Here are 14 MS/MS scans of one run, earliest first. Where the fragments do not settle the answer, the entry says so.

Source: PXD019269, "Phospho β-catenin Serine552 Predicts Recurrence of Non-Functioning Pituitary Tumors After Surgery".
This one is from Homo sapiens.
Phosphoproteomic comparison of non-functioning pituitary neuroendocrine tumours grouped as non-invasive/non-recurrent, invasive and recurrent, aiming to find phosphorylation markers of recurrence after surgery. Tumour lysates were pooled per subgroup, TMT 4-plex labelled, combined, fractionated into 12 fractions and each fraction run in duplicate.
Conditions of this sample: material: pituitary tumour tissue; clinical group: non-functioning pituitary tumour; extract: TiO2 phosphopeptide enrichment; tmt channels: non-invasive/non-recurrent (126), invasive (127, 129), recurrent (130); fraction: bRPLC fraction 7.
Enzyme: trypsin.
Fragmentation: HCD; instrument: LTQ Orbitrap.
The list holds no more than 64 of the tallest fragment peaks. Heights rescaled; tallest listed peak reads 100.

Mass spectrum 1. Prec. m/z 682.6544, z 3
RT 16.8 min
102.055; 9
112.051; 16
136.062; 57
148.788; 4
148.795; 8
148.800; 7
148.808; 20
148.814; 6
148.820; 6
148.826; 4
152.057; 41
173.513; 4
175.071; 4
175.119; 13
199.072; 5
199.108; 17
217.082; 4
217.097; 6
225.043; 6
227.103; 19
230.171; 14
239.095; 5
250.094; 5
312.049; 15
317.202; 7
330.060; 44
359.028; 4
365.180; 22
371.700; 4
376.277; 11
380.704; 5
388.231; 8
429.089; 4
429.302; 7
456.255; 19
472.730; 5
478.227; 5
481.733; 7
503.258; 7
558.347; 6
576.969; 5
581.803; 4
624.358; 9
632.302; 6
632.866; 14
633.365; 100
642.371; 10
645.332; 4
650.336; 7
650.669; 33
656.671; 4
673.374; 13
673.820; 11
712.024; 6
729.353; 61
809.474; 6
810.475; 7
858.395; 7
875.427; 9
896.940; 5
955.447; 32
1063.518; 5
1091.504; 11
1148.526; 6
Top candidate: K[+229.1629]AEDSDSEPEPEDNVR
Confidence: 0.99
Intensity explained: 30%
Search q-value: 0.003
Order not shown by the fragments: K1-A2, N14-V15
Explained peaks:
y1 175.12
y3 388.23
y4 503.26
y5 632.30
y6 729.35
y6^2+ 365.18
y7 858.40
y8 955.45
y8^2+ 478.23
b2 429.30
b3 558.35
b4 673.37
b5^2+ 380.70
b6 875.43
b7^2+ 481.73
b8 1091.50
b5-18^2+ 371.70
b7-18^2+ 472.73
immonium E 102.06
intact tag 230.17

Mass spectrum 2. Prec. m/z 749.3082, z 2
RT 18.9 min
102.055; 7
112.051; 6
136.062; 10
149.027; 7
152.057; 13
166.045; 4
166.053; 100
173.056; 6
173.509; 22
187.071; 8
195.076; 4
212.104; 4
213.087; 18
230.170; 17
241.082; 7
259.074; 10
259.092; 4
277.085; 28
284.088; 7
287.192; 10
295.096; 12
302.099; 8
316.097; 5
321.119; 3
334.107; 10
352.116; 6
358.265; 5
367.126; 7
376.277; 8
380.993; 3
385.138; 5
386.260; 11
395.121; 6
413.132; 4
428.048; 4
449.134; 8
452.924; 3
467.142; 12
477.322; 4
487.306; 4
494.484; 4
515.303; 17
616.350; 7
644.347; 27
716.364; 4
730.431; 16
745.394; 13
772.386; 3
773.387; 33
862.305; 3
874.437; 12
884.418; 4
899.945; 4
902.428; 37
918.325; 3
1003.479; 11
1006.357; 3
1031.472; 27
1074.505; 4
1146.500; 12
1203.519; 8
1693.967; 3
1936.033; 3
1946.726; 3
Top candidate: [+229.1629]-GVEEEEEDGEM[+15.9949]
Confidence: 0.99
Intensity explained: 70%
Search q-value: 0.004
Order not shown by the fragments: none
Explained peaks:
y1 166.05
y2 295.10
y3 352.12
y4 467.14
b1 287.19
b2 386.26
b3 515.30
b4 644.35
b5 773.39
b6 902.43
b7 1031.47
b8 1146.50
b9 1203.52
y2-18 277.09
y3-18 334.11
y4-18 449.13
b6-18 884.42
a2 358.27
a3 487.31
a4 616.35
a5 745.39
a6 874.44
a7 1003.48
int DG 173.06
int GE 187.07
int EE-18 241.08
int EE 259.09
int EDG-18 284.09
int EDG 302.10
immonium E 102.06
intact tag 230.17

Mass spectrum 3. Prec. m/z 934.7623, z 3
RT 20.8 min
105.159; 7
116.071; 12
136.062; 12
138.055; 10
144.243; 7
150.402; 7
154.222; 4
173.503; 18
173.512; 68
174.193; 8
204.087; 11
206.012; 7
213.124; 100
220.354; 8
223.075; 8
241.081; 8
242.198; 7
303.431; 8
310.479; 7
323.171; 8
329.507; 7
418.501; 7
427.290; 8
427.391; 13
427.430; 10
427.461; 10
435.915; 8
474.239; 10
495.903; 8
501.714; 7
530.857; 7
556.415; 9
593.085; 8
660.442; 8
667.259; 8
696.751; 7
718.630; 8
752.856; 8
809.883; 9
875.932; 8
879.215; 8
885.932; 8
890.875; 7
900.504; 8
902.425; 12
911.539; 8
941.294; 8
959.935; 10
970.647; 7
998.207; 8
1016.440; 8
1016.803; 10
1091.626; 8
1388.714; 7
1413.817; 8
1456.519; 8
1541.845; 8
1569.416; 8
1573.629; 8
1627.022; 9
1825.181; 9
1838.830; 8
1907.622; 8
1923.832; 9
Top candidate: [+229.1629]-EDGNEEDK[+229.1629]ENQGDETQGQQPP
Confidence: 0.85
Intensity explained: 24%
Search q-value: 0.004
Order not shown by the fragments: E1-D2, G3-E9, Q11-G12, E14-Q19
Explained peaks:
y1 116.07
y2 213.12
b2 474.24
b9^2+ 752.86
b10^2+ 809.88
b12^2+ 902.43
b13^2+ 959.94
y3-18 323.17

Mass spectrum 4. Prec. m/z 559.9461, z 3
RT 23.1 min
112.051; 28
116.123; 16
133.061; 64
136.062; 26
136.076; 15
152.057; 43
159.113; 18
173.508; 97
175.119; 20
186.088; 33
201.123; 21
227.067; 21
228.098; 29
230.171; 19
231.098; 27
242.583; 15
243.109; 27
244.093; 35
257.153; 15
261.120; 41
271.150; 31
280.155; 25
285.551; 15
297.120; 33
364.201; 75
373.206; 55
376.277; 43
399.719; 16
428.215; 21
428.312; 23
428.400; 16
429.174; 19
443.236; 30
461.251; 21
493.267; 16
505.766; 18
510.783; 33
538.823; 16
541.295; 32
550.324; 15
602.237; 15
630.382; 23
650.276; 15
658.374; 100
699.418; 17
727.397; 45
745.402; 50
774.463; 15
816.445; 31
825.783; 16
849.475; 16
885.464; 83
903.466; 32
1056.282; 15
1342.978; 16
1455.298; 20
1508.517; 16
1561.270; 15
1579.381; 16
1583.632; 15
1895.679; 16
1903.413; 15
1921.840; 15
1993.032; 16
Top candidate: [+229.1629]-GQGSVSASVTEGQQN
Confidence: 0.90
Intensity explained: 33%
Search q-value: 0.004
Order not shown by the fragments: G1-V5, V9-Q13
Explained peaks:
y1 133.06
y2 261.12
b5 658.37
b6 745.40
b7 816.45
b8 903.47
y2-18 243.11
y2-17 244.09
y4-17 429.17
b4-18 541.30
b6-18 727.40
b8-18 885.46
a5 630.38
intact tag 230.17

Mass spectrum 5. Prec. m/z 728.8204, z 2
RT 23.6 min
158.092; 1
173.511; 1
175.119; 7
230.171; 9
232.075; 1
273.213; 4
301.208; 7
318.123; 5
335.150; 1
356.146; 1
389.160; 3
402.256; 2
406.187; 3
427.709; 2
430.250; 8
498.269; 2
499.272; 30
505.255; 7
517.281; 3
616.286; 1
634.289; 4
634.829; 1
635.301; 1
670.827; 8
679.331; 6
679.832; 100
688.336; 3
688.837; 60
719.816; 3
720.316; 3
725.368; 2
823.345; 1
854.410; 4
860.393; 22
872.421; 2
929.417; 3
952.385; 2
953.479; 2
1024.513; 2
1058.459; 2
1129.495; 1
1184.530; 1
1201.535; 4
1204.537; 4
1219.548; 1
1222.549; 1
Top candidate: [+229.1629]-AESEEM[+15.9949]ETSQA
Confidence: 0.25
Explained peaks:
y4 406.19
b1 301.21
b2 430.25
b3 517.28
y4-17 389.16
b3-18 499.27
a1 273.21
a2 402.26
prec-18^2+ 719.82
prec-17^2+ 720.32
intact tag 230.17

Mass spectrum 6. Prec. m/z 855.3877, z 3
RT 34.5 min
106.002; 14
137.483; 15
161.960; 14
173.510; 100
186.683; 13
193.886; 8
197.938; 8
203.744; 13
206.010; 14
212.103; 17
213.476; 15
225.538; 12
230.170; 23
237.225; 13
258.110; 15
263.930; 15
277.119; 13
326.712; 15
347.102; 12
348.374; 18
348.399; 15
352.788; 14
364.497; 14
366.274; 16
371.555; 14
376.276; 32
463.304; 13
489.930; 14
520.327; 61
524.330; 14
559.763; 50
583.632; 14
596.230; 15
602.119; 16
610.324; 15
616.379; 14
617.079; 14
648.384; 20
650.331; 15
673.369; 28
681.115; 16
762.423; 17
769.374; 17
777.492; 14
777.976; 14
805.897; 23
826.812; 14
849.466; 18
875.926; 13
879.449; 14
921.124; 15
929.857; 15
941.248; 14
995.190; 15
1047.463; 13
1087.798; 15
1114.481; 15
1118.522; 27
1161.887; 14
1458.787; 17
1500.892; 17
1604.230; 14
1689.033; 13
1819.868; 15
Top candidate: [+229.1629]-DQTVSDNELQEM[+15.9949]S[+79.9663]NQGSK[+229.1629]
Confidence: 0.65
Close rivals: [+229.1629]-DQTVS[+79.9663]DNELQEM[+15.9949]SNQGSK[+229.1629], 0.10
The doubt is over which residue is modified.
Explained peaks for the leading candidate:
y1 376.28
y2 463.30
y3 520.33
y4 648.38
y5 762.42
b4 673.37
b8 1118.52
intact tag 230.17

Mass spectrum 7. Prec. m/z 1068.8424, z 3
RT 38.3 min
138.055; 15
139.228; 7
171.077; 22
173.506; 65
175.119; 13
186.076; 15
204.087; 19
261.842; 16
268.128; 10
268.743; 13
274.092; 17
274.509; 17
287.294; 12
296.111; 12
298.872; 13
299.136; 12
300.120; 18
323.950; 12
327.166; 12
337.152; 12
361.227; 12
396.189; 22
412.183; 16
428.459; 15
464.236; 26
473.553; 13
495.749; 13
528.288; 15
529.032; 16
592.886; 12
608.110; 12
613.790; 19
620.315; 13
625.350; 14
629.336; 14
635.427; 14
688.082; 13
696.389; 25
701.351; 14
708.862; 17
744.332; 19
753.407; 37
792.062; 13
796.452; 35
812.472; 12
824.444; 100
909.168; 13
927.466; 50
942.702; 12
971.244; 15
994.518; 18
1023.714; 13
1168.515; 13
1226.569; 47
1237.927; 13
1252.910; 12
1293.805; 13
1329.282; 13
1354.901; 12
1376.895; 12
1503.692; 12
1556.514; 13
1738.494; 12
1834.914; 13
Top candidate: [+229.1629]-GPP[+15.9949]GAAGAP[+15.9949]GP[+15.9949]QGFQGPAGEP[+15.9949]GEP[+15.9949]GQTGPAGAR
Confidence: 0.20
Close rivals: [+229.1629]-GPP[+15.9949]GAAGAP[+15.9949]GPQGFQGP[+15.9949]AGEP[+15.9949]GEP[+15.9949]GQTGPAGAR, 0.20
The doubt is over which residue is modified.
Explained peaks for the leading candidate:
y1 175.12
y6 528.29
y7 629.34
y10 927.47
y10^2+ 464.24
y13 1226.57
y13^2+ 613.79
b5 625.35
b6 696.39
b7 753.41
b8 824.44
b10 994.52
a8 796.45
int PP[+15.9949]G 268.13
int GP[+15.9949]Q 299.14
int GEP[+15.9949] 300.12
int TGPA 327.17
int P[+15.9949]GP[+15.9949]Q 412.18

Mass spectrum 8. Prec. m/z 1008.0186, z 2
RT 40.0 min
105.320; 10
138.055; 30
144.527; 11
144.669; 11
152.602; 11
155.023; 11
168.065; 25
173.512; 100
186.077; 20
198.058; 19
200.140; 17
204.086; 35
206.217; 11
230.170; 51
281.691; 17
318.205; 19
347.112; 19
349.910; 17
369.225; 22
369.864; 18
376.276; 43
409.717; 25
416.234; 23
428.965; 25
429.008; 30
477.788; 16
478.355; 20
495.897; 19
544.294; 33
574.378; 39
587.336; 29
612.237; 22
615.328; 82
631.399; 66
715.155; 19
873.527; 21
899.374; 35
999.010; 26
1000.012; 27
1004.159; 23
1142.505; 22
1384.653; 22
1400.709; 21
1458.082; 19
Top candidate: [+229.1629]-GEAGAPGEEDIQ[+0.9840]GPTK[+229.1629]
Confidence: 0.90
Intensity explained: 39%
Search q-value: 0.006
Order not shown by the fragments: G1-E2, A3-G4, P6-D10, I11-Q12, P14-T15
Explained peaks:
y1 376.28
y3 574.38
y4 631.40
y6 873.53
y11 1400.71
b2 416.23
b4 544.29
b5 615.33
b12 1384.65
a5 587.34
prec-18^2+ 999.01
intact tag 230.17

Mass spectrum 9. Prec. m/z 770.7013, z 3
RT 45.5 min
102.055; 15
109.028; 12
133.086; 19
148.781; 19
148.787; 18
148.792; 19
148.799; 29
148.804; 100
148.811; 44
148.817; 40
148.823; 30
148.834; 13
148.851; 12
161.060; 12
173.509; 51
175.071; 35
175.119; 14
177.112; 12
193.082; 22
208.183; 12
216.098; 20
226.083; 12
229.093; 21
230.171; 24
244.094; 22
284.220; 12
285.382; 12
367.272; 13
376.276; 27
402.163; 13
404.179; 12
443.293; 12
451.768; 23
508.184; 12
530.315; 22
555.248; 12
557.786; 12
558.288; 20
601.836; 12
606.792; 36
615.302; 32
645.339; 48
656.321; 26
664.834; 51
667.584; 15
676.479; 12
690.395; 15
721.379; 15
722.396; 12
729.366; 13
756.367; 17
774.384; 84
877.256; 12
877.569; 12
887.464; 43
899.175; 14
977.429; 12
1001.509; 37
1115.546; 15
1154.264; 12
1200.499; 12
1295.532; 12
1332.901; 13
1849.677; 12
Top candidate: [+229.1629]-NSVDELNNNVEAVSQTSSSS
Confidence: 0.90
Intensity explained: 26%
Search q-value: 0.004
Order not shown by the fragments: N1-V3, N9-S18
Explained peaks:
y2 193.08
b3 530.32
b4 645.34
b5 774.38
b6 887.46
b7 1001.51
b8 1115.55
y2-18 175.07
b5-18 756.37
int SQTS 404.18
immonium E 102.06
intact tag 230.17

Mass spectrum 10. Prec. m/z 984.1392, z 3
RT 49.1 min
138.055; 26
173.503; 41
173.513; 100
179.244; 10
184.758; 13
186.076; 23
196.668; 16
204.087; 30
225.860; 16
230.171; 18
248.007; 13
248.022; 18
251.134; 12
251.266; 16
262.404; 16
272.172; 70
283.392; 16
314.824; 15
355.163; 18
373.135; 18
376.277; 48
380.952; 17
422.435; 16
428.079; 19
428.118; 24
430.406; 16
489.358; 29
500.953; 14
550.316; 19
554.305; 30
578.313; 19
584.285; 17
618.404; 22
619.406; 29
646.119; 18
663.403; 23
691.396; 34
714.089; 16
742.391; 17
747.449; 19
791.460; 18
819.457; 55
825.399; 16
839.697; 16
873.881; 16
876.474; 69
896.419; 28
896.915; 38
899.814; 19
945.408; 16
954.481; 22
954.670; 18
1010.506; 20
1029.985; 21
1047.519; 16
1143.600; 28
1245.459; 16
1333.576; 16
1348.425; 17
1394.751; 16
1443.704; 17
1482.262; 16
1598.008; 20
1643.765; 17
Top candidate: [+229.1629]-GFSGLQGPP[+15.9949]GP[+15.9949]P[+15.9949]GSP[+15.9949]GEQGPSGASGPAGPR
Confidence: 0.30
Explained peaks:
y2 272.17
y6 554.31
y12 1010.51
b4 578.31
b5 691.40
b6 819.46
b7 876.47
b10 1143.60
a4 550.32
a5 663.40
a6 791.46
intact tag 230.17

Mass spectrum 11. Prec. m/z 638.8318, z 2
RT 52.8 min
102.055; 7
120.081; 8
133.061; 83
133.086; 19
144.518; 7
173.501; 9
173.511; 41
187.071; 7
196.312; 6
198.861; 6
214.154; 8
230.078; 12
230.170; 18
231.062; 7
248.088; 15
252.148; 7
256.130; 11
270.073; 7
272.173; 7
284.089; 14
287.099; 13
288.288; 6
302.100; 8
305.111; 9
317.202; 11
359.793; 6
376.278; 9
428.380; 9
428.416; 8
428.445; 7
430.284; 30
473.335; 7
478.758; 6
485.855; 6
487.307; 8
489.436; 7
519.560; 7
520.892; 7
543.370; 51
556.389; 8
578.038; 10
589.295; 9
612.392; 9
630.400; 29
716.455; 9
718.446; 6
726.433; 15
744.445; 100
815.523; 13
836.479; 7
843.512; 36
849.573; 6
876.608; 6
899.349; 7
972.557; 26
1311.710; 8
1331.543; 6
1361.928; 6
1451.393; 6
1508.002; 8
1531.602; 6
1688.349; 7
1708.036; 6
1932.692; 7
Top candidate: [+229.1629]-SLLSNVEGDN
Confidence: 0.99
Intensity explained: 60%
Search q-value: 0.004
Order not shown by the fragments: none
Explained peaks:
y1 133.06
y2 248.09
y3 305.11
b1 317.20
b2 430.28
b3 543.37
b4 630.40
b5 744.45
b6 843.51
b7 972.56
y2-18 230.08
y2-17 231.06
y3-18 287.10
b4-18 612.39
b5-18 726.43
a5 716.46
a6 815.52
int EG 187.07
int EGD-18 284.09
int EGD 302.10
immonium E 102.06
intact tag 230.17

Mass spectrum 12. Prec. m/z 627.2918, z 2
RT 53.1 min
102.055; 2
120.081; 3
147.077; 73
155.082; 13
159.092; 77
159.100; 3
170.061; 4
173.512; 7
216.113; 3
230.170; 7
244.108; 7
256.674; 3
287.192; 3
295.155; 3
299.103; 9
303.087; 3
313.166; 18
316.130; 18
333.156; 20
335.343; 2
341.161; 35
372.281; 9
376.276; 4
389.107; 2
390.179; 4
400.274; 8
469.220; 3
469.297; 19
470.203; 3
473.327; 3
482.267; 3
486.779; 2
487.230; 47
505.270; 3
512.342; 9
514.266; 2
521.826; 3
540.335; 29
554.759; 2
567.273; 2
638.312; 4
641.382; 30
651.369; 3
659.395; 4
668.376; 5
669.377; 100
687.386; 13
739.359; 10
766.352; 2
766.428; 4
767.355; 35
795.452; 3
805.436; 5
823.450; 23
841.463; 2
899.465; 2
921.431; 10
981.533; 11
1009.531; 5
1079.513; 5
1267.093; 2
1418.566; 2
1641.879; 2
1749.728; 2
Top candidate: [+229.1629]-GLS[+79.9663]AEPGWQ
Confidence: 0.99
Intensity explained: 76%
Order not shown by the fragments: none
Explained peaks:
y1 147.08
y2 333.16
y3 390.18
y4 487.23
b1 287.19
b2 400.27
b3 567.27
b4 638.31
b5 767.36
b7 921.43
y2-17 316.13
y4-18 469.22
y4-17 470.20
b3-98 469.30
b4-98 540.34
b5-98 669.38
b6-98 766.43
b7-98 823.45
b8-98 1009.53
a2 372.28
a5 739.36
int PG 155.08
int GW-28 216.11
int GW 244.11
int PGW 341.16
immonium E 102.06
immonium W 159.09
intact tag 230.17

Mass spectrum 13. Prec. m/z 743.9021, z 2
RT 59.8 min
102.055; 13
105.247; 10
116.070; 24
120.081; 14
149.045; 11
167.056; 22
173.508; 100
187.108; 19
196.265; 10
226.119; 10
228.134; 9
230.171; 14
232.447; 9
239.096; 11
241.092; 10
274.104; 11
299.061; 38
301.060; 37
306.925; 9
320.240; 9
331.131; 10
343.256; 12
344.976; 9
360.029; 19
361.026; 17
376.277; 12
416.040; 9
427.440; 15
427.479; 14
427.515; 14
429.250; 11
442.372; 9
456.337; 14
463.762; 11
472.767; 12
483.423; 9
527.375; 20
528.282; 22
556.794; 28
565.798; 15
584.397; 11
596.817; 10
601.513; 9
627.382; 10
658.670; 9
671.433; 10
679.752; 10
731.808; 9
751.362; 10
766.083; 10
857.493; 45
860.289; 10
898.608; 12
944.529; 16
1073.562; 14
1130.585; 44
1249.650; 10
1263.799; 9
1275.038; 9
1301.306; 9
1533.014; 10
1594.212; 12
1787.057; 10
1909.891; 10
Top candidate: [+229.1629]-ILAGSADSEGVAAP
Confidence: 0.99
Intensity explained: 28%
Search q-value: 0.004
Order not shown by the fragments: A6-D7, V11-A12
Explained peaks:
y1 116.07
y2 187.11
b1 343.26
b2 456.34
b3 527.38
b4 584.40
b5 671.43
b7 857.49
b8 944.53
b9 1073.56
b10 1130.59
int GVA 228.13
int SAD 274.10
immonium E 102.06
intact tag 230.17

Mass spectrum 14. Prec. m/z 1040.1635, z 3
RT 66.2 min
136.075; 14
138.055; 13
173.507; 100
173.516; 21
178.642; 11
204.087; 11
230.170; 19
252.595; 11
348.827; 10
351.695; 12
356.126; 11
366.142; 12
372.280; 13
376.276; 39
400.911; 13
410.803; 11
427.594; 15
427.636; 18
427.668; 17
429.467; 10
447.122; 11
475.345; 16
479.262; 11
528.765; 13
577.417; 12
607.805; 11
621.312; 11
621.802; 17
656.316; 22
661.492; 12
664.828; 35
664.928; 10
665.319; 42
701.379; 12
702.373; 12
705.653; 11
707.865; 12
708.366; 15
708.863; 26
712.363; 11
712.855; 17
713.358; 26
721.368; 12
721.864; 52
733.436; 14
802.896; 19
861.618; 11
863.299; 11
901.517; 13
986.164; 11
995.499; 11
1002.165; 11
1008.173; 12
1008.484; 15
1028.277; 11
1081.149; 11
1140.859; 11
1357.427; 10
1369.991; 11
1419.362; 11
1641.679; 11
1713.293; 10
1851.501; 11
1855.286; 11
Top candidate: [+229.1629]-ERADEPQWSLYPSDSQVS[+79.9663]EEVK[+229.1629] isolated at M+1
Confidence: 0.80
Explained peaks:
y1 376.28
y2 475.35
y4 733.44
y8^2+ 607.81
y9^2+ 665.32
b4 701.38
b8^2+ 621.31
b9^2+ 664.83
b10^2+ 721.37
b11^2+ 802.90
y6-98 901.52
y11-98^2+ 708.37
b9-17^2+ 656.32
b10-18^2+ 712.36
b10-17^2+ 712.86
immonium Y 136.08
intact tag 230.17
y11-98^2+ isotope 708.86
b10-17^2+ isotope 713.36
b10^2+ isotope 721.86